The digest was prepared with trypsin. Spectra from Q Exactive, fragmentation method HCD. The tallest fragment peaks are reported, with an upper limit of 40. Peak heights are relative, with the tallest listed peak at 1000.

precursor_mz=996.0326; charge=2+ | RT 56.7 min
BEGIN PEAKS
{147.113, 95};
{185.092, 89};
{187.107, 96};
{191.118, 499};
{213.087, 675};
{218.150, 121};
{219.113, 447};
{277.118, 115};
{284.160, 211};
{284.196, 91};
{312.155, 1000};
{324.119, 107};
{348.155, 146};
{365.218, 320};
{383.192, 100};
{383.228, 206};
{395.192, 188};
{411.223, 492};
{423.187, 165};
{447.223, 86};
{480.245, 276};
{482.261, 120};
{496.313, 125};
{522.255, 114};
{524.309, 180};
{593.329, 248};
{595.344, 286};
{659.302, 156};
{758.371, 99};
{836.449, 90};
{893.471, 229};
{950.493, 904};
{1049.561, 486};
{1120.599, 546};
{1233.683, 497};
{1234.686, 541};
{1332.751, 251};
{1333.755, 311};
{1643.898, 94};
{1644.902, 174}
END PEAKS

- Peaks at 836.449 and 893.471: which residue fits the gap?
  Gap of 57.022 observed, consistent with residue mass 57.021 for glycine (G).

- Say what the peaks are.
  y1 +K = 147.11, y2 +A = 218.15, y3 +F = 365.22, y4 +D = 480.25, y5 +L = 593.33, y8 +GSV = 836.45, y9 +G = 893.47, y10 +G = 950.49, y11 +V = 1049.56, y12 +A = 1120.60, y13 +L = 1233.68, y14 +V = 1332.75, y17 +PDV = 1643.90, b2 +AF = 219.11, b3 +E = 348.16, b6 +PDV = 659.30, b7 +V = 758.37, a2 = 191.12, PD-CO internal = 185.09, SV internal = 187.11, PD internal = 213.09, FE internal = 277.12, VLA internal = 284.20, PDV internal = 312.16, PDVV internal = 411.22, LDFA internal = 447.22, PDVVL internal = 524.31, PDVVLA internal = 595.34, y13 isotope = 1234.69, y14 isotope = 1333.76, y17 isotope = 1644.90

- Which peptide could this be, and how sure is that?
  1. AFEPDVVLAVGGGSVLDFAK (firm)

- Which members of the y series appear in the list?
  y1, y2, y3, y4, y5, y8, y9, y10, y11, y12, y13, y14 and y17.

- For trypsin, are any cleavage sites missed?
  No missed cleavages.

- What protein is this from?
  NADPH-dependent butanol dehydrogenase (COPRO5265_1050, B5Y9C1, Coprothermobacter proteolyticus), residues 84 to 103.